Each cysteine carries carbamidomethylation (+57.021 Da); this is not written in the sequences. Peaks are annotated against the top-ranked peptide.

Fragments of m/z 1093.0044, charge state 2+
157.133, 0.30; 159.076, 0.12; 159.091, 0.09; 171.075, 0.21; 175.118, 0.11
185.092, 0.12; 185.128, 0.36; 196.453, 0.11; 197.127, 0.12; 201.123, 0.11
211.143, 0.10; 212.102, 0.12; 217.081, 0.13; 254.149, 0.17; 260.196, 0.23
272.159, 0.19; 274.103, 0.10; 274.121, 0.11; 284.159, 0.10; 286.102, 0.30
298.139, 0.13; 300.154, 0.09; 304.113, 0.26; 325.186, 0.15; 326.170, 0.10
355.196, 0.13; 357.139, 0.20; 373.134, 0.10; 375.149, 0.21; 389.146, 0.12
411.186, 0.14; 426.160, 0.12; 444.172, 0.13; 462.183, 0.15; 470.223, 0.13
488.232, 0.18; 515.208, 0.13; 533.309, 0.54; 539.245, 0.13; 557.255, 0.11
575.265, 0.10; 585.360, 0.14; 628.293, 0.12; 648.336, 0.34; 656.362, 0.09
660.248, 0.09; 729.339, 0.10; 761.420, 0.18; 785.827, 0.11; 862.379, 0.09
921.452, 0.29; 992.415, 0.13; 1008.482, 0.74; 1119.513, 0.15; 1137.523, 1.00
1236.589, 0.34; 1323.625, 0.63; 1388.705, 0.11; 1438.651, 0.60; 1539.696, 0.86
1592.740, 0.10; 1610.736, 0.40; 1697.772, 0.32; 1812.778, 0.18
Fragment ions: y2+ +LK at 260.196 | y4+ +CL at 533.309 | y5+ +D at 648.336 | y6+ +L at 761.420 | y7+ +C at 921.452 | y8+ +S at 1008.482 | y9+ +E at 1137.523 | y10+ +V at 1236.589 | y11+ +S at 1323.625 | y12+ +D at 1438.651 | y13+ +T at 1539.696 | y14+ +A at 1610.736 | y15+ +S at 1697.772 | y16+ +D at 1812.778 | b2+ +LA at 185.128 | b3+ +S at 272.159 | b5+ +TD at 488.232 | b6+ +S at 575.265 | b9+ +ATD at 862.379 | y9-H2O+ at 1119.513 | b3-H2O+ at 254.149 | b4-H2O+ at 355.196 | b5-H2O+ at 470.223 | b6-H2O+ at 557.255 | b7-H2O+ at 628.293 | b8-H2O+ at 729.339 | a2+ at 157.133 | int(AS) at 159.076 | int(TD) at 217.081 | int(DSA) at 274.103 | int(CL) at 274.121 | int(STD-H2O) at 286.102 | int(STD) at 304.113 | int(ASTD) at 375.149 | int(CLD) at 389.146
Candidate: LASTDSATDSVESCLDCLLK
How sure: almost certain
Modifications: only the fixed ones
Formula: C88H149N23O37S2
Share of listed intensity explained: 74%
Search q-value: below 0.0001
Protein match: Rap1 GTPase-GDP dissociation stimulator 1 (RAP1GDS1, A0A671UIR1)
Position in protein: 13-32
Measured neutral mass: 2183.994 Da
Order not shown by the fragments: L1-A2, C17-L18, L19-K20

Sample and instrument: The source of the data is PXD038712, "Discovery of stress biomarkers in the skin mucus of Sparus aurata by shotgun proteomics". Species of origin: Sparus aurata. Digestion was done with trypsin. Tandem mass spectra were obtained on Q Exactive.